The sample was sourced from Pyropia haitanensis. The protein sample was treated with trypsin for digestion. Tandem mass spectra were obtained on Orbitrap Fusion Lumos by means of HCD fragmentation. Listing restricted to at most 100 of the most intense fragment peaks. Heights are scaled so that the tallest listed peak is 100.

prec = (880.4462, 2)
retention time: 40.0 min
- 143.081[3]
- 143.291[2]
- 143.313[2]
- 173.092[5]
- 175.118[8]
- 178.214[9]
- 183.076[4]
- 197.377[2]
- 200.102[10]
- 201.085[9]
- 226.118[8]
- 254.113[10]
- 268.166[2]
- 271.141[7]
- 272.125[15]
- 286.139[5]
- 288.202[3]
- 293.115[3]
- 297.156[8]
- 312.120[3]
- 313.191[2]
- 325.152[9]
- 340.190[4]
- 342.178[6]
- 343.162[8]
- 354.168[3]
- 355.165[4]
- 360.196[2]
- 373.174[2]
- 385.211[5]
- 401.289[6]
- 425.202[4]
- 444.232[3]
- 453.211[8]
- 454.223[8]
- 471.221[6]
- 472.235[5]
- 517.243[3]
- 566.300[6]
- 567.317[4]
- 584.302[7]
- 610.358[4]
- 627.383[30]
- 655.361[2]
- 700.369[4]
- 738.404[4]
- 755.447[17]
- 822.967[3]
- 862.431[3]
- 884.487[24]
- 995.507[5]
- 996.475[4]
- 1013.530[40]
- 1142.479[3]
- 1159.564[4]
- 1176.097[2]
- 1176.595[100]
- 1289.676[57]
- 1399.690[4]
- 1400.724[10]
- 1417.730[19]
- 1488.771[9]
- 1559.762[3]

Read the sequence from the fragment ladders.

The precursor sits at m/z 880.4462 with charge 2+, so the neutral mass is 1758.878 Da.

From the C-terminus, the y series, with water plus one proton (19.018) as its origin:
y1 175.118: +156.100 = R
y2 288.202: +113.084 = L/I
y3 401.289: +113.087 = L/I
y5 627.383: +226.094 = tentatively E + P, order unknown
y6 755.447: +128.064 = Q
y7 884.487: +129.040 = E
y8 1013.530: +129.043 = E
y9 1176.595: +163.065 = Y
y10 1289.676: +113.081 = L/I
y11 1417.730: +128.054 = Q
y12 1488.771: +71.041 = A
Last y -> MH+ (whole peptide): 271.11 = tentatively D + R, order unknown

Take a proton (1.007) as the start and read the b series from the N-terminus:
b2 201.085: +200.078 = tentatively A + E, or C + P, order unknown
b3 272.125: +71.040 = A
b4 343.162: +71.037 = A
b5 471.221: +128.059 = Q
b6 584.302: +113.081 = L/I

Result: <gap 200.078>AAQLYEEQ<gap 226.094>LLR, incomplete where a mass is shown. I and L are not distinguished.

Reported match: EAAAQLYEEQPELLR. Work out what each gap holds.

EA accounts for the 200.078 gap (calc. 200.080).
PE accounts for the 226.094 gap (calc. 226.095).
Total: 1758.879 Da calculated, 1758.878 Da from the precursor.

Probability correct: 99%
Interpreted peaks:
175.118 y1
288.202 y2
401.289 y3
627.383 y5
755.447 y6
884.487 y7
1013.530 y8
1176.595 y9
1289.676 y10
1417.730 y11
1488.771 y12
201.085 b2
272.125 b3
343.162 b4
471.221 b5
584.302 b6
610.358 y5-NH3
738.404 y6-NH3
995.507 y8-H2O
1159.564 y9-NH3
1400.724 y11-NH3
700.369 y11-H2O++
183.076 b2-H2O
254.113 b3-H2O
325.152 b4-H2O
453.211 b5-H2O
566.300 b6-H2O
173.092 a2
143.081 int AA
200.102 int AQ
226.118 int QP
271.141 int AAQ
293.115 int YE
342.178 int AAAQ